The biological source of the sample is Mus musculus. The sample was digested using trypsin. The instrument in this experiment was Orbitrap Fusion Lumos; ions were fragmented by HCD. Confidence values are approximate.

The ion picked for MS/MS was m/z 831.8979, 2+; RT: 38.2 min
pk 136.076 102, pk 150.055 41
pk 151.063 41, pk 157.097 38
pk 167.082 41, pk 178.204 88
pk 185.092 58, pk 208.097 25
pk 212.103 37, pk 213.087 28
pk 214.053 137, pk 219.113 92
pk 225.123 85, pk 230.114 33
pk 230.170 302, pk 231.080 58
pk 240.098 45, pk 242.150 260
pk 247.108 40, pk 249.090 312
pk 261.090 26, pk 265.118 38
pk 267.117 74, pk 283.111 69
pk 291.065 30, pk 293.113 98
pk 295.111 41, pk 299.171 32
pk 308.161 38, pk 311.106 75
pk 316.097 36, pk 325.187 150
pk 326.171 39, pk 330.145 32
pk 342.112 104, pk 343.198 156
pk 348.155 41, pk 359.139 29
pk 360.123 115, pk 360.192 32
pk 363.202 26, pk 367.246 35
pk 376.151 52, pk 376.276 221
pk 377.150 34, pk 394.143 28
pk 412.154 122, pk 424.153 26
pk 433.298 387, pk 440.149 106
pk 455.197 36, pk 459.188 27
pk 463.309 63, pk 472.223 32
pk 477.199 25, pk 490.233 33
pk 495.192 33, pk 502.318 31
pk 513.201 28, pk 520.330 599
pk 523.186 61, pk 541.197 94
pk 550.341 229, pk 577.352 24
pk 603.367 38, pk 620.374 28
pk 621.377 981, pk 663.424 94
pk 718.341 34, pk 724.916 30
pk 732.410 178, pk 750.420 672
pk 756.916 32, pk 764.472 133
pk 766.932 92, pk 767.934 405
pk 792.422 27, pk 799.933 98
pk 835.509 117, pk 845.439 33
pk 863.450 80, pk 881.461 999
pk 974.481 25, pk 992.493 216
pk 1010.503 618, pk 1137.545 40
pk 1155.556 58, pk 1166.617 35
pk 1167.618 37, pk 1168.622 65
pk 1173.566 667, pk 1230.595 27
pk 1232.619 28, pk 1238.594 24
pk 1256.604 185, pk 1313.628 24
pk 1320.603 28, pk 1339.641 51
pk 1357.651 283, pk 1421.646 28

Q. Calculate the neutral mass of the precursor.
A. Taking the proton mass 1.00728 off the m/z and then multiplying by 2 gives 1661.781 Da.

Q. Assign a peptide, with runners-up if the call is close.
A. LQTM(+15.99)YEMETSGK(+229.16), probability 99%

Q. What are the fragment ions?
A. {"376.276": "y1", "433.298": "y2", "520.330": "y3", "621.377": "y4", "750.420": "y5", "881.461": "y6", "1010.503": "y7", "1173.566": "y8", "1320.603": "y9", "1421.646": "y10", "242.150": "b2", "343.198": "b3", "490.233": "b4", "502.318": "y3-H2O", "603.367": "y4-H2O", "732.410": "y5-H2O", "863.450": "y6-H2O", "992.493": "y7-H2O", "1155.556": "y8-H2O", "1256.604": "y9-CH4SO", "1357.651": "y10-CH4SO", "225.123": "b2-NH3", "325.187": "b3-H2O", "326.171": "b3-NH3", "472.223": "b4-H2O", "718.341": "b6-CH4SO", "212.103": "int. QT-H2O", "230.114": "int. QT", "231.080": "int. TM(+15.99)-H2O", "249.090": "int. TM(+15.99)", "261.090": "int. EM", "265.118": "int. YE-CO", "283.111": "int. M(+15.99)Y-CO", "293.113": "int. YE", "311.106": "int. M(+15.99)Y", "359.139": "int. QTM(+15.99)-H2O", "377.150": "int. QTM(+15.99)", "394.143": "int. TM(+15.99)Y-H2O", "412.154": "int. TM(+15.99)Y", "424.153": "int. YEM", "440.149": "int. M(+15.99)YE", "541.197": "int. TM(+15.99)YE", "136.076": "imm Y", "230.170": "whole tag"}

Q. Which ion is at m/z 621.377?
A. It is y4 at m/z 621.377: the last 4 residues (TSGK), charge 1+.

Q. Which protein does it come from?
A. Mitochondrial ornithine transporter 1 (Slc25a15, Q9WVD5), residues 134 to 145.

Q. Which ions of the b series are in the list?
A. b2, b3 and b4.